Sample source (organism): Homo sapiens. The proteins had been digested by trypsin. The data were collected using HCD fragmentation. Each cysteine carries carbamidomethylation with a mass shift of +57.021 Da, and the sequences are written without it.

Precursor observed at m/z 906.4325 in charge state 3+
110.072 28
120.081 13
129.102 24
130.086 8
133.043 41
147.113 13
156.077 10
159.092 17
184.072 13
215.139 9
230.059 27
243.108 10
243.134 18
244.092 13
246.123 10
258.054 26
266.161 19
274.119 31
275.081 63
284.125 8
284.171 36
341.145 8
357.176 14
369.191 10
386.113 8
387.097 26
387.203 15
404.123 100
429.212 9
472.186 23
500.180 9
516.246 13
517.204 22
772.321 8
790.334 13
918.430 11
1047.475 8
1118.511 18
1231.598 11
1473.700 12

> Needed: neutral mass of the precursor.
Evaluating 3 × (m/z − 1.00728) gives 2716.276 Da.

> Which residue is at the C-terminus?
Lysine, symbol K.

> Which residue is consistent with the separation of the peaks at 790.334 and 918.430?
The observed gap, 128.096, agrees with the residue mass of lysine (K), 128.095.

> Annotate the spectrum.
404.123 [b3], 275.081 [b2], 133.043 [a1], 284.171 [y2], 274.119 [int. SW], 110.072 [H immonium], 387.097 [b3-NH3], 258.054 [b2-NH3], 129.102 [y1-H2O], 517.204 [b4], 266.161 [y2-H2O], 1118.511 [y9], 243.134 [int. EL], 159.092 [W immonium], 387.203 [int. LSW], 357.176 [int. NEL], 244.092 [int. NE], 516.246 [int. SWLE], 147.113 [y1], 790.334 [y6], 120.081 [F immonium], 1473.700 [y12], 918.430 [y7], 1231.598 [y10], 246.123 [int. SW-CO], 243.108 [int. NQ], 369.191 [int. LSW-H2O], 429.212 [int. WLE], 215.139 [int. EL-CO], 500.180 [b4-NH3], 130.086 [y1-NH3], 386.113 [b3-H2O], 1047.475 [y8], 772.321 [y6-H2O]

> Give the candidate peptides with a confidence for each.
CNELLSWLEVNQLAEKDEFDHK
Conf.: 99%

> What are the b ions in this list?
b2, b3 and b4.

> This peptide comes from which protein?
Heat shock 70 kDa protein 1-like (HSPA1L, P34931), residues 576 to 597.